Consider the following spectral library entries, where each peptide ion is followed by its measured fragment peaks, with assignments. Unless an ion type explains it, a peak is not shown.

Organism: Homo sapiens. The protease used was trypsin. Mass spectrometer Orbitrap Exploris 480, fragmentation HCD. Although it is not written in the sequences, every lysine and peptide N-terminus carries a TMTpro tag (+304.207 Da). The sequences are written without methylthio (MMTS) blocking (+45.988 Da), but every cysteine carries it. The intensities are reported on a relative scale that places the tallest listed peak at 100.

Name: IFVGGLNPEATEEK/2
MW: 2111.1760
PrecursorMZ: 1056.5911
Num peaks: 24
227.103 7 int(PE)
228.135 6 int(LN)
298.141 7 int(PEA)
305.215 55 cleaved tag
390.304 58 a1
418.299 100 b1
451.321 19 y1
537.374 13 a2
565.367 60 b2
580.364 23 y2
636.442 12 a3
664.435 38 b3
709.408 13 y3
721.458 14 b4
778.477 33 b5
810.454 19 y4
863.567 9 a6
881.492 14 y5
891.569 13 b6
977.616 10 a7
1005.607 19 b7
1107.585 39 y7
1221.631 10 y8
1231.709 6 b9
Conf.: secure

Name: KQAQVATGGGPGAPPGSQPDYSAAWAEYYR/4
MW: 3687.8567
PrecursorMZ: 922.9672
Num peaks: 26
136.076 40 imm. Y
155.082 51 int(GP)
158.093 27 y1-NH3
175.119 54 y1
213.087 26 int(PD)
242.114 36 int(PGS)
252.134 35 int(PPG)
369.266 21 b1(2+)
370.173 46 int(PGSQ)
467.225 43 int(PPGSQ)
468.808 25 b3(2+)
501.244 23 y3
532.840 72 b4(2+)
582.375 63 b5(2+)
617.895 31 b6(2+)
668.417 41 b7(2+)
701.329 33 y5
753.950 59 b10(2+)
754.451 77 b10(2+) isotope
830.988 65 b12(2+)
958.446 27 y7
979.440 59 y17(2+)
1029.487 29 y8
1116.513 35 y9
1279.573 61 y10
1491.660 100 y12
Conf.: secure

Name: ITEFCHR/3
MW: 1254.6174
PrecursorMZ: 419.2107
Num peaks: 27
110.072 38 imm. H
112.087 4 imm. R-NH3
120.081 100 imm. F
156.593 6 y2(2+)
157.109 2 y1-H2O
158.093 10 y1-NH3
175.119 48 y1
222.578 3 y3-NH3(2+)
259.069 7 int(CH-CO)
287.063 15 int(CH)
294.167 2 y2-H2O
295.151 10 y2-NH3
305.215 48 cleaved tag
312.178 19 y2
390.304 32 a1
444.148 7 y3-NH3
461.175 38 y3
501.336 18 b2-H2O
519.347 21 b2
591.219 3 y4-NH3
608.244 26 y4
620.394 5 a3
630.379 3 b3-H2O
648.389 8 b3
719.275 5 y5-H2O
737.286 8 y5
838.335 6 y6
Conf.: secure